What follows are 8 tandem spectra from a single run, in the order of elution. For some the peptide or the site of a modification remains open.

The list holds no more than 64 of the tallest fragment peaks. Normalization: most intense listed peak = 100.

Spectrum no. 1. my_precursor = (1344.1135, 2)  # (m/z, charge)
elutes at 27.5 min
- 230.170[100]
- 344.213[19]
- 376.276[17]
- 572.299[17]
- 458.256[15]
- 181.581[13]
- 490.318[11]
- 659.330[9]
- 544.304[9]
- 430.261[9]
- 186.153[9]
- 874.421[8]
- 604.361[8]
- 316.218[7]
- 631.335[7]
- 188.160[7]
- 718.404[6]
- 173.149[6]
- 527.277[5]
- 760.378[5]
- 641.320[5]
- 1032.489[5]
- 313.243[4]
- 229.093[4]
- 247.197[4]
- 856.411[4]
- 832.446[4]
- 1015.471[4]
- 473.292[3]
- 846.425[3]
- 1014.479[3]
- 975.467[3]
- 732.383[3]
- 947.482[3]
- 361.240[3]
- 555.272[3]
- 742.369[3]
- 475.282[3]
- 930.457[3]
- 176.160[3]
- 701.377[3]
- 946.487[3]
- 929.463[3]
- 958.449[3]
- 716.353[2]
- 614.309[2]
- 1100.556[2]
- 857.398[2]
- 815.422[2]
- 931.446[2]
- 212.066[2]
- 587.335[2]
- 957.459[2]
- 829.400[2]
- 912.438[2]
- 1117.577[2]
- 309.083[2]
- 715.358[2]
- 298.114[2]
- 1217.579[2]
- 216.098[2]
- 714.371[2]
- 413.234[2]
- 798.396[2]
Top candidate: (tmt)-NNNSTNTGINNSS(ph)NNNNNNK(tmt), low; (tmt)-NNNSTNTGINNS(ph)SNNNNNNK(tmt), low
These differ only in where the modification sits.
From protein: PRE-binding protein (PF3D7_1011800, Q8IJS7)
Interpreted peaks (top candidate): y1 at 376.276, y2 at 490.318, y3 at 604.361, y4 at 718.404, y5 at 832.446, y6 at 946.487, b1 at 344.213, b2 at 458.256, b3 at 572.299, b4 at 659.330, b5 at 760.378, b6 at 874.421, b7 at 975.467, b8 at 1032.489, y2-NH3 at 473.292, y3-NH3 at 587.335, y4-NH3 at 701.377, y5-NH3 at 815.422, y6-NH3 at 929.463, b3-NH3 at 555.272, b4-H2O at 641.320, b5-H2O at 742.369, b6-H2O at 856.411, b6-NH3 at 857.398, b7-H2O at 957.459, b7-NH3 at 958.449, b8-H2O at 1014.479, b8-NH3 at 1015.471, a1 at 316.218, a2 at 430.261, a3 at 544.304, a4 at 631.335, a5 at 732.383, a6 at 846.425, TN internal at 216.098, NN internal at 229.093, whole tag at 230.170

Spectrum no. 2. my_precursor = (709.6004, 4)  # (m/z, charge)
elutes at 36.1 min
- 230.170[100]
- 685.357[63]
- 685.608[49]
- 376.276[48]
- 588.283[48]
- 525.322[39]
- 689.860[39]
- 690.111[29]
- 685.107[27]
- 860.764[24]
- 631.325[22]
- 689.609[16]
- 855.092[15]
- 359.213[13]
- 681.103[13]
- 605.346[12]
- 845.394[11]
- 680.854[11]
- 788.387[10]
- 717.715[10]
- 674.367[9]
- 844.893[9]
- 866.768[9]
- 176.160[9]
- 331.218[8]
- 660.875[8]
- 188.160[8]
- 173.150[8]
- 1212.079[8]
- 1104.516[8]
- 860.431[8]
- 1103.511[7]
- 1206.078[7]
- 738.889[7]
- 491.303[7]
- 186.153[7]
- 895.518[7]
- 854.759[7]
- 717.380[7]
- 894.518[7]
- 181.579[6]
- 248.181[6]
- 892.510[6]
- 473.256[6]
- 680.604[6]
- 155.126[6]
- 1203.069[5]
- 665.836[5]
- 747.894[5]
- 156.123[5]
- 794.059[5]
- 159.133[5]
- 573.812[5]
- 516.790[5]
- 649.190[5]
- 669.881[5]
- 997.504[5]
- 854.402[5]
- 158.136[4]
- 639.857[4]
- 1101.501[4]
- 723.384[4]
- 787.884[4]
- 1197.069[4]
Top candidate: (tmt)-ENDSK(tmt)NDS(ph)ENDSK(tmt)NDK(tmt), high
Elemental formula: C101[13C]16H192N27[15N]4O47P; Theoretical neutral mass: 2834.3743 Da; From protein: Uncharacterized protein (PF3D7_1014900, Q8IJP6); Residues the ladder does not order: S4-K5, S8-E9, N10-D11, S12-K13
Interpreted peaks: y1 at 376.276, y2 at 491.303, y3 at 605.346, y5++ at 525.322, y7++ at 639.857, y9++ at 787.884, y10++ at 845.394, y14+++ at 788.387, b1 at 359.213, b2 at 473.256, b3 at 588.283, b5++ at 516.790, b6++ at 573.812, b7++ at 631.325, y9-H3PO4++ at 738.889, b8-H3PO4++ at 665.836, b11-H3PO4++ at 844.893, a1 at 331.218, precursor-H3PO4++++ at 685.107, NDSK(tmt) internal at 674.367, whole tag at 230.170, precursor-H3PO4++++ isotope at 685.357, precursor-H3PO4++++ 2nd isotope at 685.608

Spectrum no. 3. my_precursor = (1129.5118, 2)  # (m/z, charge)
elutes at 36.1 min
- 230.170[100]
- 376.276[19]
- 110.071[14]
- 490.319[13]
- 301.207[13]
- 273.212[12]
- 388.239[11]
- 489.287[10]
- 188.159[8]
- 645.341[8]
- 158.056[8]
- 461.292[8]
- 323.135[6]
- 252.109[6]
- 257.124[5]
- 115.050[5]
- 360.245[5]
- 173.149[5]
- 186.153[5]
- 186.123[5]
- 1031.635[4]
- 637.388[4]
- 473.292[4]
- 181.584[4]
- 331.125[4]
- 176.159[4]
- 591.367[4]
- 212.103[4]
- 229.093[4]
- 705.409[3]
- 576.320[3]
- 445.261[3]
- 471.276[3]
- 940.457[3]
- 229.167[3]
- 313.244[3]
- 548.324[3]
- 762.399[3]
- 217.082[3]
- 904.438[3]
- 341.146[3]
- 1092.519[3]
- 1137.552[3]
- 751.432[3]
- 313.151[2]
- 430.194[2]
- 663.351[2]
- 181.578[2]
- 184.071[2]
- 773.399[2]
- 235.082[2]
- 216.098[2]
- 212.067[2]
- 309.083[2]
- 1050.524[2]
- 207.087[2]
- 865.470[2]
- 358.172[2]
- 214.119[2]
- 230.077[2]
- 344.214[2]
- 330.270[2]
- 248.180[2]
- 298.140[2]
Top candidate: (tmt)-ASTSSYNT(ph)SAC(cam)NNTNK(tmt), medium; (tmt)-ASTSSY(ph)NTSAC(cam)NNTNK(tmt), very low; (tmt)-ASTSSYNTS(ph)AC(cam)NNTNK(tmt), very low
These differ only in where the modification sits.
From protein: phosphoinositide 5-phosphatase (PF3D7_0705500, Q8IC15)
Interpreted peaks (top candidate): y1 at 376.276, y2 at 490.319, y3 at 591.367, y4 at 705.409, y7 at 1050.524, y8 at 1137.552, b1 at 301.207, b2 at 388.239, b3 at 489.287, b4 at 576.320, b5 at 663.351, b7 at 940.457, y2-NH3 at 473.292, b3-H2O at 471.276, b5-H2O at 645.341, a1 at 273.212, a2 at 360.245, a3 at 461.292, a4 at 548.324, whole tag at 230.170

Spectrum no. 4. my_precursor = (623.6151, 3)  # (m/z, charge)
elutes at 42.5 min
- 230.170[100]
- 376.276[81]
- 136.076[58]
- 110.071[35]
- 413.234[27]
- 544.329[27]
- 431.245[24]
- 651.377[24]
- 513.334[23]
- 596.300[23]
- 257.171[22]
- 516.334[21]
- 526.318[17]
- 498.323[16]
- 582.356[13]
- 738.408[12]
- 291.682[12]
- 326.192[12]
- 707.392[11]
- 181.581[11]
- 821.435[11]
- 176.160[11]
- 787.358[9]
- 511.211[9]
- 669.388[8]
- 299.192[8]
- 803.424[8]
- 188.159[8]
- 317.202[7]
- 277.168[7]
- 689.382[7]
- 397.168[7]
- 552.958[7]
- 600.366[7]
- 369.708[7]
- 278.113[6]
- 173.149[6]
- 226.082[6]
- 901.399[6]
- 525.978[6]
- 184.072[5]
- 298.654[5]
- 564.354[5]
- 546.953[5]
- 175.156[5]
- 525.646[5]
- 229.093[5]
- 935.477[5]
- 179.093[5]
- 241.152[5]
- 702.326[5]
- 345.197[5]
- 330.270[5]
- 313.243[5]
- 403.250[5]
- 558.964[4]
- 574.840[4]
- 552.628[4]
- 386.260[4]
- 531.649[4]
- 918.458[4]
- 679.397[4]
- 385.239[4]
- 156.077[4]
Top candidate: (tmt)-SNIYNNS(ph)SS(ph)HK(tmt), low; (tmt)-SNIYNNS(ph)S(ph)SHK(tmt), very low; (tmt)-S(ph)NIYNNSSS(ph)HK(tmt), very low
These differ only in where the modification sits.
From protein: Uncharacterized protein (PF3D7_0822900, Q8IB63)
Interpreted peaks (top candidate): y1 at 376.276, y2 at 513.334, y2++ at 257.171, b1 at 317.202, b2 at 431.245, b3 at 544.329, b4 at 707.392, b5 at 821.435, b6 at 935.477, y3-H3PO4 at 582.356, y3-H3PO4++ at 291.682, y4-H3PO4 at 669.388, b2-H2O at 413.234, b3-H2O at 526.318, b4-H2O at 689.382, b5-H2O at 803.424, b6-NH3 at 918.458, a2 at 403.250, a3 at 516.334, a4 at 679.397, NN internal at 229.093, YN internal at 278.113, immonium H at 110.071, immonium Y at 136.076, whole tag at 230.170

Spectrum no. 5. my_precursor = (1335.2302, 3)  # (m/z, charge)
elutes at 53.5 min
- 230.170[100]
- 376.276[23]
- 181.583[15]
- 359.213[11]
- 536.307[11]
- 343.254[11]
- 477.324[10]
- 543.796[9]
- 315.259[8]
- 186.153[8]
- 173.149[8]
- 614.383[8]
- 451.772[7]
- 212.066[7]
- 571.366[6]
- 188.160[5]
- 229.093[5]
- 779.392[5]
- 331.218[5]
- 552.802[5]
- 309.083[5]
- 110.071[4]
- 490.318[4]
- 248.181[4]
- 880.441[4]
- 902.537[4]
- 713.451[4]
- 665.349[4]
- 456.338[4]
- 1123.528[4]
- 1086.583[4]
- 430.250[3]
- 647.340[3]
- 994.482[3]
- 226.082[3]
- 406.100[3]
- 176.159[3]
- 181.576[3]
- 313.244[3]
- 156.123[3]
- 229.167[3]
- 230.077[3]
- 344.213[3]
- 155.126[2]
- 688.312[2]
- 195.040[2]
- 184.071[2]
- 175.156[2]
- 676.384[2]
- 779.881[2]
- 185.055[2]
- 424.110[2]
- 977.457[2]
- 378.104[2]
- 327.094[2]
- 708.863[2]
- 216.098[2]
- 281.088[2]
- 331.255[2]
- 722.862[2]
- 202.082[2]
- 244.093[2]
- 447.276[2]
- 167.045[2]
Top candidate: (tmt)-EAK(tmt)DS(ph)DENNNS(ph)SSNNNGEENIENTNEC(cam)K(tmt), very low; (tmt)-EAK(tmt)DS(ph)DENNNSSS(ph)NNNGEENIENTNEC(cam)K(tmt), very low; (tmt)-EAK(tmt)DS(ph)DENNNSS(ph)SNNNGEENIENTNEC(cam)K(tmt), very low; (tmt)-EAK(tmt)DSDENNNSS(ph)S(ph)NNNGEENIENTNEC(cam)K(tmt), very low
These differ only in where the modification sits.
Interpreted peaks (top candidate): y1 at 376.276, y2 at 536.307, y3 at 665.349, y4 at 779.392, y5 at 880.441, y6 at 994.482, y7 at 1123.528, b1 at 359.213, b2 at 430.250, b4 at 902.537, b4++ at 451.772, y3-H2O at 647.340, y6-NH3 at 977.457, b6-H3PO4 at 1086.583, b6-H3PO4++ at 543.796, a1 at 331.218, whole tag at 230.170

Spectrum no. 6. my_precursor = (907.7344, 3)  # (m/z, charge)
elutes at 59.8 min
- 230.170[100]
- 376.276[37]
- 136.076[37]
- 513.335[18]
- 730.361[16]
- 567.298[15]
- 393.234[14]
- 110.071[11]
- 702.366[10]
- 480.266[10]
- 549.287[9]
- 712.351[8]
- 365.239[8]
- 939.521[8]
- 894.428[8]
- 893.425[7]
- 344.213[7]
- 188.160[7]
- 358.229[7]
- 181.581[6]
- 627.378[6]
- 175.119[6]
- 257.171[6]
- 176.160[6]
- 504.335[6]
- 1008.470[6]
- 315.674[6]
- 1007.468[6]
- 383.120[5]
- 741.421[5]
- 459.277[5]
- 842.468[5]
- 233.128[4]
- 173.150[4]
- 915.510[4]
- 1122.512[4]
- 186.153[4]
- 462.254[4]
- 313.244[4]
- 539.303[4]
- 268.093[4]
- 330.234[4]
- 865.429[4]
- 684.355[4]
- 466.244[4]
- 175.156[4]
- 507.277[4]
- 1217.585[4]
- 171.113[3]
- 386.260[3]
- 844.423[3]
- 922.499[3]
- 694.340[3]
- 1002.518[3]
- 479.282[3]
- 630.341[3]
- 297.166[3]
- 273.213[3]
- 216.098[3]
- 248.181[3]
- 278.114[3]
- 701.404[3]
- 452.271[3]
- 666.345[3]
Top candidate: (tmt)-YSSYYNNTSDDY(ph)PTNNHK(tmt), low; (tmt)-YSSYYNNTS(ph)DDYPTNNHK(tmt), very low; (tmt)-YSSYYNNT(ph)SDDYPTNNHK(tmt), very low
These differ only in where the modification sits.
From protein: AAA family ATPase, putative (PF3D7_0803500, Q8IAN5)
Interpreted peaks (top candidate): y1 at 376.276, y2 at 513.335, y2++ at 257.171, y3 at 627.378, y4 at 741.421, y5 at 842.468, y6 at 939.521, b1 at 393.234, b2 at 480.266, b3 at 567.298, b4 at 730.361, b5 at 893.425, b6 at 1007.468, y6-NH3 at 922.499, b2-H2O at 462.254, b3-H2O at 549.287, b4-H2O at 712.351, a1 at 365.239, a2 at 452.271, a3 at 539.303, a4 at 702.366, a5 at 865.429, NT internal at 216.098, YN internal at 278.114, immonium H at 110.071, immonium Y at 136.076, whole tag at 230.170, b5 isotope at 894.428, b6 isotope at 1008.470

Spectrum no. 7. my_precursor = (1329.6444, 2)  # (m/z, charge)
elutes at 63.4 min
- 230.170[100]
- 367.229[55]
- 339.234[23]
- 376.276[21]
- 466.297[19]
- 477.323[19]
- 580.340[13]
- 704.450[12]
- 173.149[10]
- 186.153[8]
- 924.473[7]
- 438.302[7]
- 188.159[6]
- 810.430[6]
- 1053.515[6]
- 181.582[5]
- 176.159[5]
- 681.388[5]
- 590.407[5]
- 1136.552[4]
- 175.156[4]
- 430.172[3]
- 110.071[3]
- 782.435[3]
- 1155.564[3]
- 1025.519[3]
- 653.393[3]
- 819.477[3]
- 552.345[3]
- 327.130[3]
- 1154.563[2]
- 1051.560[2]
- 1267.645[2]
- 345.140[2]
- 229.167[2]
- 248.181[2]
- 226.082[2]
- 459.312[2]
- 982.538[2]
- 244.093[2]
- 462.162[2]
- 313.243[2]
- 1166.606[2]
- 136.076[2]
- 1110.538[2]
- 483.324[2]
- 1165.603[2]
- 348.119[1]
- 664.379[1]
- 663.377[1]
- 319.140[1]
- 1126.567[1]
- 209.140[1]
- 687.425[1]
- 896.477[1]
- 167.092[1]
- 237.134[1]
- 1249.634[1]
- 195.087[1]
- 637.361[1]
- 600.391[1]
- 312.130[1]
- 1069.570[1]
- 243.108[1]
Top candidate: (tmt)-HVNTENETIQNS(ph)YDNITK(tmt), high
Elemental formula: C104[13C]8H179N28[15N]2O42P; Theoretical neutral mass: 2657.2740 Da; From protein: Uncharacterized protein (PF3D7_1435600, Q8ILA8); Residues the ladder does not order: Q10-S12
Interpreted peaks: y1 at 376.276, y2 at 477.323, y3 at 590.407, y4 at 704.450, y5 at 819.477, y6 at 982.538, b1 at 367.229, b2 at 466.297, b3 at 580.340, b4 at 681.388, b5 at 810.430, b6 at 924.473, b7 at 1053.515, b8 at 1154.563, b9 at 1267.645, y2-H2O at 459.312, y4-NH3 at 687.425, y7-H3PO4 at 1051.560, y8-H3PO4 at 1165.603, b4-H2O at 663.377, b8-H2O at 1136.552, b9-H2O at 1249.634, a1 at 339.234, a2 at 438.302, a3 at 552.345, a4 at 653.393, a5 at 782.435, a6 at 896.477, a7 at 1025.519, a8 at 1126.567, EN-H2O internal at 226.082, QN internal at 243.108, EN internal at 244.093, NTE-H2O internal at 327.130, NTE internal at 345.140, immonium H at 110.071, immonium Y at 136.076, whole tag at 230.170, b8 isotope at 1155.564, y8-H3PO4 isotope at 1166.606

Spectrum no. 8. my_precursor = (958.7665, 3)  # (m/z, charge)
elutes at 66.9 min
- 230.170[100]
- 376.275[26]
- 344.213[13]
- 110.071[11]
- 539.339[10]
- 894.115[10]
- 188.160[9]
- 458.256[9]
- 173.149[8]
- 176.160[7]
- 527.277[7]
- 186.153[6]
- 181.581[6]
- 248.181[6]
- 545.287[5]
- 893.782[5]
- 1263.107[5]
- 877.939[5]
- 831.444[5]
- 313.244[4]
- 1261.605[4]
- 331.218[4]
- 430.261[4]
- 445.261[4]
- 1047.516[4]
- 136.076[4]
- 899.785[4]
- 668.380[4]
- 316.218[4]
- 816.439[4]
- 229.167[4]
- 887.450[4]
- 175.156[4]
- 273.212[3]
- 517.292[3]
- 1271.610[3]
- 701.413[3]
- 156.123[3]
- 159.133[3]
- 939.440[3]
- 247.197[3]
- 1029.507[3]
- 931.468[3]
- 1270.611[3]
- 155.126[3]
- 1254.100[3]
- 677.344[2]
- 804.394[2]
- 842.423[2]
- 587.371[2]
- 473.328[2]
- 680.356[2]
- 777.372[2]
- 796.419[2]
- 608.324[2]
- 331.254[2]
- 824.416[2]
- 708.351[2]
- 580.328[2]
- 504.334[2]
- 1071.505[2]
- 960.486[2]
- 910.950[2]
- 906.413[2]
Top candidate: (tmt)-NNSYS(ph)EGNT(ph)NK(tmt)SEYEYK(tmt), medium; (tmt)-NNSYS(ph)EGNTNK(tmt)S(ph)EYEYK(tmt), very low
These differ only in where the modification sits.
From protein: Chorein N-terminal domain-containing protein (PF3D7_0522400, C0H4F8)
Interpreted peaks (top candidate): y1 at 376.275, y2 at 539.339, y3 at 668.380, y4 at 831.444, y5 at 960.486, y6 at 1047.516, b1 at 344.213, b2 at 458.256, b3 at 545.287, b4 at 708.351, y6-H2O at 1029.507, b3-H2O at 527.277, b5-H3PO4 at 777.372, b6-H3PO4 at 906.413, a1 at 316.218, a2 at 430.261, a3 at 517.292, a4 at 680.356, immonium Y at 136.076, whole tag at 230.170

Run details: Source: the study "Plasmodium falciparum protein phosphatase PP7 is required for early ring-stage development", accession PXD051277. Species: Plasmodium falciparum 3D7. The sample: strain: 3D7 DiCre PP7-HA:loxP; material: schizonts (saponin-lysed parasite pellet); medium: RPMI 1640 with Albumax II in human erythrocytes; extract: SMOAC phosphopeptide enrichment, basic reversed-phase fractionation; tmt channels: vehicle (DMSO) vs rapamycin-induced PP7 disruption, 5 each; fraction: fraction 4. The digest was prepared with trypsin. Instrument: Orbitrap Eclipse, HCD.